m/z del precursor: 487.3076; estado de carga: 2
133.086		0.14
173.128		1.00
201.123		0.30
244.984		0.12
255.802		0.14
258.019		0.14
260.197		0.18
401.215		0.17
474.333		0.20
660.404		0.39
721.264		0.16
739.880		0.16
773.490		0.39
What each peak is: 173.128 [a2], 660.404 [y5], 773.490 [y6], 201.123 [b2], 474.333 [y4], 260.197 [y2], 401.215 [internal IWT]
Suggested sequence: SLIWTLLK
Est. probability: 0.99
Alternatives: none found
Modifications: none
Formula: C48H80N10O11
Precursor mass error: -0.2 ppm
Share of listed intensity explained: 75%
Backbone bonds with an ion: 4 of 7
From protein: Oxysterol-binding protein-related protein 8 (Osbpl8, B9EJ86)
Protein positions: 405-412
Observed mass: 972.601 Da
Order not fixed by the main ion series: S1-L2, T5-L6, L7-K8

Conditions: Species of origin: Mus musculus. Proteins were subjected to digestion with trypsin. The mass spectrometer used was Orbitrap Exploris 480, with HCD as the fragmentation method.